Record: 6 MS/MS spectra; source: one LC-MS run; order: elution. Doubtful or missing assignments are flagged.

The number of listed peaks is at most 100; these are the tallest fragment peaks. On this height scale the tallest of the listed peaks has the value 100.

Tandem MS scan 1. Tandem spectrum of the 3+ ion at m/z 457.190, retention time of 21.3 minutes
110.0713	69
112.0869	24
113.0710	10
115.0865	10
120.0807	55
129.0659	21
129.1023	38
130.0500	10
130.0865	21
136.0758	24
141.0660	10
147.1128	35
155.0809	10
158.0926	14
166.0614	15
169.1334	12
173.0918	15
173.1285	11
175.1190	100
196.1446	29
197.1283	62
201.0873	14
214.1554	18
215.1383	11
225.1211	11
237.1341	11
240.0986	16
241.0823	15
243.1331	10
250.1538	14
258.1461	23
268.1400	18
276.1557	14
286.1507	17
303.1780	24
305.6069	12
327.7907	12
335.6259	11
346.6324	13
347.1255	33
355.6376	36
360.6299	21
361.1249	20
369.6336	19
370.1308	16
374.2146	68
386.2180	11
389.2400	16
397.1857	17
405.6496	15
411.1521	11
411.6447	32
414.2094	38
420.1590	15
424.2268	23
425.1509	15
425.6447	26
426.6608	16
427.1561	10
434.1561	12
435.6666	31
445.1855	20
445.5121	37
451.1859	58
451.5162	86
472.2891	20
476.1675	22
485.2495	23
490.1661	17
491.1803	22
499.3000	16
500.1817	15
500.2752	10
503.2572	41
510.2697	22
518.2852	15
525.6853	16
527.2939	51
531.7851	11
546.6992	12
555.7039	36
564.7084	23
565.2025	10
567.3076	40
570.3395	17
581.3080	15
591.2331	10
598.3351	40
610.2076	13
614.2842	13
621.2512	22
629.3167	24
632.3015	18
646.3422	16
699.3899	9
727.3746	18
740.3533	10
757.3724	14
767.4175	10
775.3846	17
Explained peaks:
- 112.0869: immonium R-NH3
- 158.0926: y1-NH3
- 175.1190: y1
- 214.1554: a2
- 225.1211: b2-NH3
- 286.1507: y2-NH3
- 303.1780: y2
- 374.2146: y3
- 451.1859: precursor-H2O+++
- 451.5162: precursor-NH3+++
- 485.2495: y4-H2O
- 491.1803: y8-H2O++
- 503.2572: y4
- 555.7039: y9-H2O++
- 564.7084: y9++
- 614.2842: y5-H2O
- 621.2512: y10++
- 632.3015: y5
Sequence: QLEEAEEEAQR, carrying a calcium ion in place of two protons (+37.947 Da) at an undetermined site
Estimated probability: 90%

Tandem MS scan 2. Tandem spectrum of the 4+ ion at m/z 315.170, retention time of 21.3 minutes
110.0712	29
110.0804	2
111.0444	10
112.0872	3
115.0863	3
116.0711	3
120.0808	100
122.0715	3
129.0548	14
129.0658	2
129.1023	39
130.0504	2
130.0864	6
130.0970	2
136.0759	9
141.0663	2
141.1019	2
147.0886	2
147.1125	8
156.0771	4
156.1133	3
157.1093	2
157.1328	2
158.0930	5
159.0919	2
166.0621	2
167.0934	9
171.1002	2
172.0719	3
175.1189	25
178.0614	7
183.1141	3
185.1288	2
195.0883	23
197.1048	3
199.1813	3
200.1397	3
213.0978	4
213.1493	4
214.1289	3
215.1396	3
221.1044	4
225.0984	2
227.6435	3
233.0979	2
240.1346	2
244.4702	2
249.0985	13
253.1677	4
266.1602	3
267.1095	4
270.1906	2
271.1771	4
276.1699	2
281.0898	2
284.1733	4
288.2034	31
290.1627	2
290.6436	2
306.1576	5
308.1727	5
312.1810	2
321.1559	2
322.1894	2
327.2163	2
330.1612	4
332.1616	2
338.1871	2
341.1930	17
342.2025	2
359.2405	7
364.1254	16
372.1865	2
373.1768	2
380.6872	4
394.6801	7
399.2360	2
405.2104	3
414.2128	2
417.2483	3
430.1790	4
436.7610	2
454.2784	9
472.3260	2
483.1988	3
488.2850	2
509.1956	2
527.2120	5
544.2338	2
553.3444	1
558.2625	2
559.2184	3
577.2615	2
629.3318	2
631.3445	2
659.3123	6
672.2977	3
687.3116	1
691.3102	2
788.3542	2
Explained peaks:
- 110.0712: immonium H
- 120.0808: immonium F
- 129.1023: y1-H2O
- 130.0864: y1-NH3
- 147.1125: y1
- 171.1002: y3++
- 227.6435: y4++
- 266.1602: y2-H2O
- 276.1699: b2
- 284.1733: y2
- 308.1727: internal-LGH
- 341.1930: y3
- 405.2104: b3
- 454.2784: y4
- 577.2615: b5
- 629.3318: precursor++
- 691.3102: b6
Sequence: FKEDGNILGHK
Estimated probability: 95%
PTMs: none; Bonds covered: 8 of 10; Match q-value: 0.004; Peptide ends: one end was not made by the enzyme

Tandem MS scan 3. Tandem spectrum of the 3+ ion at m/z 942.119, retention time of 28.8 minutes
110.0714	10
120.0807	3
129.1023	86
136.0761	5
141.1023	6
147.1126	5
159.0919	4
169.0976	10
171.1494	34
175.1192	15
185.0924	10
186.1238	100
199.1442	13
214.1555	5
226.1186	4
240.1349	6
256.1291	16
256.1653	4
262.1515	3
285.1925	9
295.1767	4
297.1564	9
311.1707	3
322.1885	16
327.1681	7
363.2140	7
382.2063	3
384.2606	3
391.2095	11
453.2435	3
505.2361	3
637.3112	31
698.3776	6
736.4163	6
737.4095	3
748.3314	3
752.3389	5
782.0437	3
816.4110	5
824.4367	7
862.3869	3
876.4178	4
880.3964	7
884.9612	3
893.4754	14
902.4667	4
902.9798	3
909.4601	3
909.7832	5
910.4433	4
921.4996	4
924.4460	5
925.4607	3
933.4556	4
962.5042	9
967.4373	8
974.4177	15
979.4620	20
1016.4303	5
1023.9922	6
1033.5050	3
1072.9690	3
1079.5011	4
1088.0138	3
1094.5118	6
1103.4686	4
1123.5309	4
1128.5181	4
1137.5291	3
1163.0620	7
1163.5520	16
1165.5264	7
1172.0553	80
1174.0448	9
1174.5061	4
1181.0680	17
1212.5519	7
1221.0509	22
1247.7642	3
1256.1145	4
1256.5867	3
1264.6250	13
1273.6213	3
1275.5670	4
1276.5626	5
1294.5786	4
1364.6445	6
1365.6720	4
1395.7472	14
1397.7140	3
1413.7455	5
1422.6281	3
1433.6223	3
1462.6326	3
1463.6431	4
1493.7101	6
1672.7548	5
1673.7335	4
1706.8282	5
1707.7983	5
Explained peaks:
- 120.0807: immonium F
- 159.0919: immonium W
- 171.1494: a2
- 175.1192: y1
- 199.1442: b2
- 226.1186: y3++
- 256.1653: b3
- 285.1925: internal-VGK
- 297.1564: internal-PAQ
- 322.1885: y2
- 384.2606: b4
- 637.3112: y4
- 752.3389: y5
- 862.3869: y6-H2O
- 880.3964: y6
- 909.4601: precursor-H3PO4+++
- 967.4373: y16-H3PO4++
- 979.4620: y7
- 1016.4303: y16++
- 1023.9922: y17-H3PO4++
- 1072.9690: y17++
- 1088.0138: y18-H3PO4++
- 1123.5309: y19-H3PO4++
- 1165.5264: y9
- 1172.0553: y20-H3PO4++
- 1221.0509: y20++
- 1264.6250: y22-H3PO4++
- 1276.5626: y10-H2O
- 1294.5786: y10
- 1422.6281: y11
Sequence: VVGKPAQLGTQRS(ph)QEADVQDWEFR
Estimated probability: 70%
Not ruled out: VVGKPAQLGT(ph)QRSQEADVQDWEFR [30%]
The peaks do not settle the modification site.

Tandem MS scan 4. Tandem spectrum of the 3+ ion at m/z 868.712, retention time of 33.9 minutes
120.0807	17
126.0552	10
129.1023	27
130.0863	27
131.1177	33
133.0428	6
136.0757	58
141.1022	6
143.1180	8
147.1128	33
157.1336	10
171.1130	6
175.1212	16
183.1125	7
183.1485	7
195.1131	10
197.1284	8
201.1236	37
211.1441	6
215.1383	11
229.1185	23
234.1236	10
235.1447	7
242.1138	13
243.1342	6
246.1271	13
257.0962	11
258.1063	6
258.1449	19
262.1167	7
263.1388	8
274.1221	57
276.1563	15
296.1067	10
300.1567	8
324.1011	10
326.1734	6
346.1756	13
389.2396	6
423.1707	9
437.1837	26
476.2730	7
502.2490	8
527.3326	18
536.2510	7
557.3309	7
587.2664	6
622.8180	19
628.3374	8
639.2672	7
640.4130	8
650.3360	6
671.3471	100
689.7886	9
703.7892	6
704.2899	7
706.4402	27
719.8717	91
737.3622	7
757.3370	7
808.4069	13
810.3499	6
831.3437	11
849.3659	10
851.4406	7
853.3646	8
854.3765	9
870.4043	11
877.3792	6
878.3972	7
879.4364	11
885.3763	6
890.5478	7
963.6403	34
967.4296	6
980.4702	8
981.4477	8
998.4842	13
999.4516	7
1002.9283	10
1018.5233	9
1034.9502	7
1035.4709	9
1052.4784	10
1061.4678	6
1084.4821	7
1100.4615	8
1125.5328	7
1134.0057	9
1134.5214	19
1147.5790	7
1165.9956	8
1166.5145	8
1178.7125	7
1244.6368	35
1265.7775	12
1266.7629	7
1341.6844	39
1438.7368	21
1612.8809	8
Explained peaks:
- 120.0807: immonium F
- 129.1023: y1-H2O
- 130.0863: y1-NH3
- 133.0428: immonium C(cam)
- 136.0757: immonium Y
- 147.1128: y1
- 246.1271: a2
- 258.1449: y2-H2O
- 274.1221: b2
- 276.1563: y2
- 389.2396: y3
- 423.1707: internal-C(cam)YV
- 437.1837: b3
- 476.2730: y4
- 536.2510: b4
- 650.3360: y6
- 737.3622: y7
- 808.4069: y8
- 879.4364: y9
- 980.4702: y10
- 1034.9502: y19++
- 1052.4784: y20-CH4SO++
- 1084.4821: y20++
- 1134.0057: y21-CH4SO++
- 1165.9956: y21++
Sequence: LC(cam)YVALDFEQEM(ox)ATAASSSSLEK with a potassium ion in place of a proton (+37.956 Da) (unlocalised)
Estimated probability: 90%

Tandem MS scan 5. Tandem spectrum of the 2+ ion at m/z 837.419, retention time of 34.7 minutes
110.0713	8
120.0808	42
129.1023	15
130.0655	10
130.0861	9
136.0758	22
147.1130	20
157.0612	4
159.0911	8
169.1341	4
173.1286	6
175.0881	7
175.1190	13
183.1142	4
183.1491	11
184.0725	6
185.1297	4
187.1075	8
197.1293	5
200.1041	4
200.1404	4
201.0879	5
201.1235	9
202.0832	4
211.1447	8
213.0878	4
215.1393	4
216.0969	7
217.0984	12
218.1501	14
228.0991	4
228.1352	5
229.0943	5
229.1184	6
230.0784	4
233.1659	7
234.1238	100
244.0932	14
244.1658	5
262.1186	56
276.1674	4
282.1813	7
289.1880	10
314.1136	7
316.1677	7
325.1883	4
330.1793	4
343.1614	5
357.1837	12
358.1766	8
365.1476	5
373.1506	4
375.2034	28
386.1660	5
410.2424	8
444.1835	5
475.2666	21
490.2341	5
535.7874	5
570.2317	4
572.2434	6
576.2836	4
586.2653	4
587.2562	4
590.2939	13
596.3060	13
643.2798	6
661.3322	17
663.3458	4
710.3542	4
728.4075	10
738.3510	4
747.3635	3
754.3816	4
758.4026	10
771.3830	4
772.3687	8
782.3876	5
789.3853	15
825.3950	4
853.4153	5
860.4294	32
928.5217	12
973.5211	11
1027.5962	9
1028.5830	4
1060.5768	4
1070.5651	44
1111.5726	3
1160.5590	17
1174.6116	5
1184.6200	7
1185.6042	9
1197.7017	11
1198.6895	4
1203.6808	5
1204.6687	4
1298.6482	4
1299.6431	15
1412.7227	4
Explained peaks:
- 120.0808: immonium F
- 129.1023: y1-H2O
- 130.0861: y1-NH3
- 147.1130: y1
- 159.0911: immonium W
- 183.1491: internal-PL-CO
- 185.1297: internal-LA
- 200.1041: internal-AQ
- 200.1404: y2-H2O
- 201.1235: y2-NH3
- 202.0832: internal-N(deam)N-CO
- 211.1447: internal-PL
- 218.1501: y2
- 229.1184: internal-IN(deam)
- 230.0784: internal-N(deam)N
- 234.1238: a2
- 262.1186: b2
- 282.1813: internal-PLA
- 289.1880: y3
- 325.1883: internal-NPL
- 343.1614: internal-IN(deam)N
- 358.1766: b3-NH3
- 373.1506: internal-ADW
- 375.2034: b3
- 386.1660: internal-AQAD
- 410.2424: internal-PLAQ
- 475.2666: y4
- 490.2341: b4
- 535.7874: y10++
- 586.2653: b5-H2O
- 590.2939: y5
- 596.3060: internal-PLAQAD
- 661.3322: y6
- 771.3830: y7-H2O
- 772.3687: y7-NH3
- 789.3853: y7
- 860.4294: y8
- 973.5211: y9
- 1070.5651: y10
- 1184.6200: y11
- 1299.6431: y12
- 1412.7227: y13
Sequence: NFIN(deam)NPLAQADWAAK
Estimated probability: 90%
Not ruled out: NFINN(deam)PLAQADWAAK [5%]
The peaks do not settle the modification site.
PTMs: deamidation on N4; Bonds covered: 13 of 14; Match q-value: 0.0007

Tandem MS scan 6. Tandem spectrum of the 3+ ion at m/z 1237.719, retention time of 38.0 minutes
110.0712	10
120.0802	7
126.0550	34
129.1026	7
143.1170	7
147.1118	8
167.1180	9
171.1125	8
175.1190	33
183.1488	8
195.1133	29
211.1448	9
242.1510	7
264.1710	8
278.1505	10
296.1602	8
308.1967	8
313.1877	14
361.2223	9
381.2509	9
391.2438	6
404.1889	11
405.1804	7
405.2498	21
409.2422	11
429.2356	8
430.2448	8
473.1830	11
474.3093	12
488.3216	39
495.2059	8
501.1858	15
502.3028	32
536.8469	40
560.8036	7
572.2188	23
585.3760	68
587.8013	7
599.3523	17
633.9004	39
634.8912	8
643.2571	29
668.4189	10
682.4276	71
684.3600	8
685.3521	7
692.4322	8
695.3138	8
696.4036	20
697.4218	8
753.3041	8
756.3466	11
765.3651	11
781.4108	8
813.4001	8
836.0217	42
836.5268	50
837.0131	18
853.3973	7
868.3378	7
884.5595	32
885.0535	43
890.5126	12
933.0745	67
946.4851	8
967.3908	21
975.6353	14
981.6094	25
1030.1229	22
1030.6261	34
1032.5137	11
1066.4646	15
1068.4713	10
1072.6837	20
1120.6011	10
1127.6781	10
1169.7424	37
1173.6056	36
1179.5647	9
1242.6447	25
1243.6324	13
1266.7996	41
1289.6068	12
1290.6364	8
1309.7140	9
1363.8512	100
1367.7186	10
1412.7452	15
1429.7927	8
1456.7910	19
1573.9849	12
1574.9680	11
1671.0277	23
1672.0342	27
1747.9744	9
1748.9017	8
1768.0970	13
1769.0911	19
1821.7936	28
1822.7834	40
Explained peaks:
- 110.0712: immonium H
- 120.0802: immonium F
- 143.1170: a2
- 167.1180: internal-PP-CO
- 171.1125: b2
- 175.1190: y1
- 183.1488: internal-LP-CO
- 195.1133: internal-PP
- 211.1448: internal-LP
- 278.1505: internal-PPT-H2O
- 296.1602: internal-PPT
- 308.1967: internal-LPP
- 381.2509: b4
- 405.2498: internal-PPPL
- 409.2422: internal-LPPT
- 488.3216: y9++
- 502.3028: internal-PPPPL
- 536.8469: y10++
- 585.3760: y11++
- 599.3523: internal-PPPPPL
- 633.9004: y12++
- 682.4276: y13++
- 692.4322: b7
- 836.0217: y16++
- 836.5268: y16++ isotope
- 884.5595: y17++
- 885.0535: y17++ isotope
- 933.0745: y18++
- 975.6353: y9
- 981.6094: y19++
- 1030.1229: y20++
- 1030.6261: y20++ isotope
- 1072.6837: y10
- 1169.7424: y11
- 1266.7996: y12
- 1309.7140: b13
- 1363.8512: y13
- 1456.7910: b14
- 1573.9849: y15
- 1671.0277: y16
- 1672.0342: y16 isotope
- 1747.9744: b17
- 1768.0970: y17
- 1769.0911: y17 isotope
Sequence: AVLPPTLPQPASHFPPPPPPPPLPPPPPPLAPVLLR picked at isotope +2
Estimated probability: 90%
PTMs: none; Bonds covered: 17 of 35; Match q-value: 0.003

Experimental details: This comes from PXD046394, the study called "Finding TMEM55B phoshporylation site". Taxonomy: Homo sapiens. GFP-Trap immunoprecipitation from U2OS lysates, SDS-PAGE, and excision of gel bands. Proteins were reduced with TCEP, alkylated with chloroacetamide and digested with chymotrypsin. Analysed by nanoLC on an Orbitrap Fusion Lumos; phosphosites scored with Mascot/ptmRS. Recorded for this sample: strain: U2OS; material: cells; genotype: TMEM55B wild type-GFP expression (adenovirus); treatment: sodium arsenite; dose: 300 µM; time: 2 h; extract: GFP pull-down, gel band, chymotrypsin digest. Peptides were fragmented with HCD and the spectra were recorded on Orbitrap Fusion Lumos.